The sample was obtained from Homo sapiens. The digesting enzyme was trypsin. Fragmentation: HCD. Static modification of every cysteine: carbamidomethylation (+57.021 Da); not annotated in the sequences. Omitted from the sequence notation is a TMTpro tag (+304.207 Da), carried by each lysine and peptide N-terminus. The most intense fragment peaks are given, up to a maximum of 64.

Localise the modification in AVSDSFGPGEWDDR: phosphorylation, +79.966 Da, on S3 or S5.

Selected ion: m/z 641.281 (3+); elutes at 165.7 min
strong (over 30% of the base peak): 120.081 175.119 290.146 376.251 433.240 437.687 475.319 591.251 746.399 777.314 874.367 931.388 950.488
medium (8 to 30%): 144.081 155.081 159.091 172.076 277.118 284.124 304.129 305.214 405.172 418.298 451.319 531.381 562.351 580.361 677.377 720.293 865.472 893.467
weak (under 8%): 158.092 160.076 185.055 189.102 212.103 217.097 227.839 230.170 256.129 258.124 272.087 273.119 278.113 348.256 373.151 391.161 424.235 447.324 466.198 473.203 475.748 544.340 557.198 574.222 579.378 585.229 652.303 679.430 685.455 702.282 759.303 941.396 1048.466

With the modification at S5, the peptide reads AVSDS(ph)FGPGEWDDR. Ion evidence (b3 at 562.351 and b4 at 677.377) fits S5, not S3.

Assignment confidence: very high, 99%
Peak identities: 120.081 -> immonium F; 155.081 -> internal-GP; 158.092 -> y1-NH3; 159.091 -> immonium W; 175.119 -> y1; 212.103 -> internal-GPG; 273.119 -> y2-NH3; 284.124 -> internal-PGE; 290.146 -> y2; 305.214 -> intact tag; 348.256 -> a1; 373.151 -> internal-GEW; 376.251 -> b1; 405.172 -> y3; 437.687 -> y7 2+; 447.324 -> a2; 466.198 -> y8 2+; 475.319 -> b2; 544.340 -> b3-H2O; 562.351 -> b3; 574.222 -> y4-NH3; 585.229 -> internal-PGEWD; 591.251 -> y4; 677.377 -> b4; 702.282 -> y5-H2O; 720.293 -> y5; 746.399 -> b5-H3PO4; 759.303 -> y6-H2O; 777.314 -> y6; 874.367 -> y7; 893.467 -> b6-H3PO4; 931.388 -> y8; 950.488 -> b7-H3PO4; 1048.466 -> b7